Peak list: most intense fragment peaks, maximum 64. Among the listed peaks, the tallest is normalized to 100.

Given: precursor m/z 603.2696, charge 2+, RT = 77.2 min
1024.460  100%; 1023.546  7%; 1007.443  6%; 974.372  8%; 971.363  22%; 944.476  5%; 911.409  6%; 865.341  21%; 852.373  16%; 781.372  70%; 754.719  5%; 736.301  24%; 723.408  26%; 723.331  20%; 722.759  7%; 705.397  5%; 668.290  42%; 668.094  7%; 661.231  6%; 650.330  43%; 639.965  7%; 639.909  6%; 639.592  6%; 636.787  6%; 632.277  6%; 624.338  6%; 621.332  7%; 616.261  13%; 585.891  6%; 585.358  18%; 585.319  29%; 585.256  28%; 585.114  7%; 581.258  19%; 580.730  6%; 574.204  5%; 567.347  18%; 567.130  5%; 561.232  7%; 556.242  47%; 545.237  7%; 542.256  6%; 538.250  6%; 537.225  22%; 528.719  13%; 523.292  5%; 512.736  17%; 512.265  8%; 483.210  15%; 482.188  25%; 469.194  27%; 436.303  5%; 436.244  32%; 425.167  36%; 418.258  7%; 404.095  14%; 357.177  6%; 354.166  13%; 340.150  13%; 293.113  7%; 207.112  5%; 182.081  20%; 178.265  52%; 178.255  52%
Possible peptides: {"[Gln->pyro-Glu]-QEIENAINEY": "99%"}
Elemental formula: C52H76N12O21 | Precursor error: -0.1 ppm | Share of listed intensity explained: 32% | Backbone bonds with an ion: 5 of 9 | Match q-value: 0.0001 | From protein: FERM domain-containing protein 4B (FRMD4B, Q9Y2L6) | Measured neutral mass: 1204.525 Da | Stretches of unproven order: Q1-I3, N5-A6, N8-E9
Assigned peaks: y1 at 182.08; y2-H2O at 293.11; b3 at 354.17; int IEN at 357.18; y3 at 425.17; b4 at 483.21; y4 at 538.25; b6 at 668.29; y6 at 723.33; b7 at 781.37; y7 at 852.37; b9 at 1024.46
Apparently also in the isolation window: FYDYFETGY [z=2] - y3 at 340.15; y4 at 469.19; y5 at 616.26; b5 at 736.30; b6 at 865.34

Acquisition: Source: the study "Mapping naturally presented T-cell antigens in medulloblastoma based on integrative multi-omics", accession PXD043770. Derived from Homo sapiens. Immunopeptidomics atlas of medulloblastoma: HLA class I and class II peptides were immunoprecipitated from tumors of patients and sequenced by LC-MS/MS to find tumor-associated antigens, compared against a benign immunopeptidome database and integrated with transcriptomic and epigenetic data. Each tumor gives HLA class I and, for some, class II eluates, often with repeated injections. Sample conditions: material: brain tumor tissue; clinical group: medulloblastoma; extract: HLA class I immunoprecipitation (W6/32). The peptides were not produced by a protease digestion step. Instrument: Orbitrap Fusion Lumos, CID.